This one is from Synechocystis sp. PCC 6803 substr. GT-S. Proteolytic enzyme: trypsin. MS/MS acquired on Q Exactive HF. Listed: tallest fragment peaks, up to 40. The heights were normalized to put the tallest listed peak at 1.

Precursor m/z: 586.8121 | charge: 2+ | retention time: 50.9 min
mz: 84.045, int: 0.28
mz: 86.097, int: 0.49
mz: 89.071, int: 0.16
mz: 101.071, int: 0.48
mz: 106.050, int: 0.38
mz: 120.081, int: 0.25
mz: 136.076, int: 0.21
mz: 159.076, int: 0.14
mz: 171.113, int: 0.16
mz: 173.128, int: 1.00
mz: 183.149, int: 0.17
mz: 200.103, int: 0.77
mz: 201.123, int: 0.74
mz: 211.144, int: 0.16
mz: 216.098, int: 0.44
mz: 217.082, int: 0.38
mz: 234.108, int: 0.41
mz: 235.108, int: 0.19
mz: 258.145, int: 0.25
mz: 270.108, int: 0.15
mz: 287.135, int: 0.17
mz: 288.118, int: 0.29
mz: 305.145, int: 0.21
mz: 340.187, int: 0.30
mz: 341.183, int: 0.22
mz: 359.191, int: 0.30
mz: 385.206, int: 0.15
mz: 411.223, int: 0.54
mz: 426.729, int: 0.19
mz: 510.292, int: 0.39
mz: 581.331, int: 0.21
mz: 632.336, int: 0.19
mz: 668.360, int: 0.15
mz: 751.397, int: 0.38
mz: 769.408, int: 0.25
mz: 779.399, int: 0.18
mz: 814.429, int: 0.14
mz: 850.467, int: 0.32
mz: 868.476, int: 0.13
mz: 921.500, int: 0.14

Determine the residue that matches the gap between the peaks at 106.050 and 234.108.
The distance between the peaks is 128.058, which fits the residue mass of glutamine (Q), 128.059.

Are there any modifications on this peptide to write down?
No modifications to list.

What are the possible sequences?
SLGTPIEAVAQS
How sure: 99%
Next best: none found

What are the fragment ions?
| m/z | ion |
|---|---|
| 84.045 | immonium E-H2O |
| 86.097 | immonium L/I |
| 101.071 | immonium Q |
| 106.050 | y1 |
| 159.076 | GT internal |
| 171.113 | LG internal |
| 173.128 | a2 |
| 183.149 | PI-CO internal |
| 200.103 | AQ internal |
| 201.123 | b2 |
| 211.144 | PI internal |
| 216.098 | y2-H2O |
| 217.082 | y2-NH3 |
| 234.108 | y2 |
| 258.145 | b3 |
| 287.135 | y3-H2O |
| 288.118 | y3-NH3 |
| 305.145 | y3 |
| 340.187 | PIE internal |
| 341.183 | b4-H2O |
| 359.191 | b4 |
| 411.223 | PIEA internal |
| 510.292 | PIEAV internal |
| 581.331 | PIEAVA internal |
| 751.397 | b8-H2O |
| 769.408 | b8 |
| 814.429 | y8 |
| 850.467 | b9-H2O |
| 868.476 | b9 |
| 921.500 | b10-H2O |

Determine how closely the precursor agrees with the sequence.
The m/z calculates to 586.8115, so the error is +1.0 ppm.

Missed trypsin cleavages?
No site was missed.

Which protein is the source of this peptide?
Allophycocyanin alpha chain (apcA, Q01951), residues 118 to 129.